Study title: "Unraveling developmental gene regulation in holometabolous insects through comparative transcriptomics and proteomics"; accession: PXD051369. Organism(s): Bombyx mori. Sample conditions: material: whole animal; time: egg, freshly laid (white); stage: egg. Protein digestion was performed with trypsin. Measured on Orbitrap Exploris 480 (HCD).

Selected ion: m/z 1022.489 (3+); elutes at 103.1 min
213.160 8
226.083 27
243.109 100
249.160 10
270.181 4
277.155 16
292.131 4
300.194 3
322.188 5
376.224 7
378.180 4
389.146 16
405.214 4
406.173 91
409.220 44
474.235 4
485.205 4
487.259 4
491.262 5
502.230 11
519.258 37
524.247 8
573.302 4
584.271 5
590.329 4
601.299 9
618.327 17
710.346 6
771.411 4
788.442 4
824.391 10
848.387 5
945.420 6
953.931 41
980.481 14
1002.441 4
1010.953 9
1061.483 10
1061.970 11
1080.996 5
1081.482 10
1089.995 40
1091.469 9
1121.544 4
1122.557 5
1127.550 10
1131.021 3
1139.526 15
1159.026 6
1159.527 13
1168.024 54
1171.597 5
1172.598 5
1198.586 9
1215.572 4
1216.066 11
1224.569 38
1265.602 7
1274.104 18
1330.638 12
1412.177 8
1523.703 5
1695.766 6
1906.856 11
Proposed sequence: NQYLVLGVGTNPNGDH(cam)MAFGVNSVDSFR (0.40) / NQYLVLGVGTNPNGDHM(cam)AFGVNSVDSFR (0.30)
Neutral mass: 3064.445 Da
Fragment assignments for the leading candidate:
| m/z | ion |
|---|---|
| 213.160 | internal-LV |
| 226.083 | b2-NH3 |
| 243.109 | b2 |
| 249.160 | internal-YL-CO |
| 270.181 | internal-VLG |
| 277.155 | internal-YL |
| 292.131 | internal-QY |
| 322.188 | y2 |
| 376.224 | internal-YLV |
| 378.180 | a3 |
| 389.146 | b3-NH3 |
| 405.214 | internal-QYL |
| 406.173 | b3 |
| 409.220 | y3 |
| 491.262 | a4 |
| 502.230 | b4-NH3 |
| 519.258 | b4 |
| 524.247 | y4 |
| 590.329 | a5 |
| 601.299 | b5-NH3 |
| 618.327 | b5 |
| 710.346 | y6 |
| 771.411 | b7-NH3 |
| 788.442 | b7 |
| 824.391 | y7 |
| 848.387 | y15 2+ |
| 945.420 | y17-NH3 2+ |
| 953.931 | y17 2+ |
| 980.481 | y9 |
| 1002.441 | y18-NH3 2+ |
| 1010.953 | y18 2+ |
| 1061.483 | y19 2+ |
| 1080.996 | y20-H2O 2+ |
| 1081.482 | y20-NH3 2+ |
| 1089.995 | y20 2+ |
| 1121.544 | b21 2+ |
| 1127.550 | y10 |
| 1131.021 | y21-NH3 2+ |
| 1139.526 | y21 2+ |
| 1159.026 | y22-H2O 2+ |
| 1159.527 | y22-NH3 2+ |
| 1168.024 | y22 2+ |
| 1198.586 | y11 |
| 1215.572 | y23-H2O 2+ |
| 1216.066 | y23-NH3 2+ |
| 1224.569 | y23 2+ |
| 1265.602 | y24-NH3 2+ |
| 1274.104 | y24 2+ |
| 1330.638 | y25 2+ |
| 1412.177 | y26 2+ |
| 1523.703 | y13 |
| 1695.766 | y15 |
| 1906.856 | y17 |